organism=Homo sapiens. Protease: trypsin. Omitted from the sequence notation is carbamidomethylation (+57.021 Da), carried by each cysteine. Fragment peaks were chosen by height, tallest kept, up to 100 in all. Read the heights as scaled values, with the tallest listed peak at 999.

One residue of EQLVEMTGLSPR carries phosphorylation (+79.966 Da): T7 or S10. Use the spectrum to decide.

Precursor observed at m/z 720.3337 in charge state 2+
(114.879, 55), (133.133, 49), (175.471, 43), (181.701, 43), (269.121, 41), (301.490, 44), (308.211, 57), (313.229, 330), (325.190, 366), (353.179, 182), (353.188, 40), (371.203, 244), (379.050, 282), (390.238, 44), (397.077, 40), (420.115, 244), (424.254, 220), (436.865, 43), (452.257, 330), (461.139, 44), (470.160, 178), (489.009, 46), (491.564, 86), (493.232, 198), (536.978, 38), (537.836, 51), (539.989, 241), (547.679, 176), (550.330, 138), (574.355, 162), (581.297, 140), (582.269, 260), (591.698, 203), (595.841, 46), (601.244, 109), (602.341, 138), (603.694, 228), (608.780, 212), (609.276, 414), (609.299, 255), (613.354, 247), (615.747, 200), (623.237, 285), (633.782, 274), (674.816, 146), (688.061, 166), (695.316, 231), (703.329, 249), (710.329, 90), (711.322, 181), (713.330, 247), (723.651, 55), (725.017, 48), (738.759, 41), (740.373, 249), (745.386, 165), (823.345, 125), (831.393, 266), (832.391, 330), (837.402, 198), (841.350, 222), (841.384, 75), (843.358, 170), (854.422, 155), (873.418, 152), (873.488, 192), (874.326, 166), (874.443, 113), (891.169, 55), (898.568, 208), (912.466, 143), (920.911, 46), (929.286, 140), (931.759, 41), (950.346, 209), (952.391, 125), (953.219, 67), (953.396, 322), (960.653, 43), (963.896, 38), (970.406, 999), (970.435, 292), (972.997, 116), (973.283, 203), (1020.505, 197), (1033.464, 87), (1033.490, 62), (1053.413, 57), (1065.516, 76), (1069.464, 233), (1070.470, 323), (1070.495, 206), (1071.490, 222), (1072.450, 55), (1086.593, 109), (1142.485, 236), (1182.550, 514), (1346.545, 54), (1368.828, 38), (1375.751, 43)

Evidence: y5 at 609.276 and b7 at 831.393. Fits S10. Does not fit T7. The modification is assigned to S10: EQLVEMTGLS[Phospho]PR.

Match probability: 98%
What each peak is:
353.179 b3-H2O
452.257 b4-H2O
581.297 b5-H2O
582.269 b5-NH3
609.276 y5
710.329 y6
711.322 precursor-H2O(2+)
713.330 b6-NH3
823.345 y7-H2O
831.393 b7
841.350 y7
952.391 y8-H2O
953.396 y8-NH3
970.406 y8
1069.464 y9
1182.550 y10